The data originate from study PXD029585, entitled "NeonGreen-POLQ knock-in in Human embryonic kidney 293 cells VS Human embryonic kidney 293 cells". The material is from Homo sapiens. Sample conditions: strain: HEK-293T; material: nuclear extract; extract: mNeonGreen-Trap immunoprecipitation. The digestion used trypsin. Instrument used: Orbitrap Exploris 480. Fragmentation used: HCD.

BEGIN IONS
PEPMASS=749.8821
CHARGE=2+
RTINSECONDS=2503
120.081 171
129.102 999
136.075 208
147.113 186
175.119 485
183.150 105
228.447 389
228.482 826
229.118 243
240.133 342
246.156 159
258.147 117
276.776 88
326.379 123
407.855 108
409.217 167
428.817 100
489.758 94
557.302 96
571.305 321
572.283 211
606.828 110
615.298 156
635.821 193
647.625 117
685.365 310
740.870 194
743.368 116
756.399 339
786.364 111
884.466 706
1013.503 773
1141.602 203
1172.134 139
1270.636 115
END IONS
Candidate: LDEKEQALYYAR
ID confidence: firm
Mods: none
Formula: C67H103N17O22
Precursor mass error: +2.2 ppm
Share of listed intensity explained: 54%
Bond coverage: 10 of 11
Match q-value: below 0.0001
Protein's organism: Homo sapiens
Precursor neutral mass: 1497.750 Da
Residues whose order the peaks leave open: L1-D2
Explained peaks: 1013.503 y8; 884.466 y7; 175.119 y1; 756.399 y6; 571.305 y9++; 685.365 y5; 229.118 b2; 572.283 y4; 136.075 Imm-Y; 1141.602 y9; 740.870 precursor-H2O++; 635.821 y10++; 409.217 y3; 246.156 y2; 615.298 b5; 743.368 b6; 1270.636 y10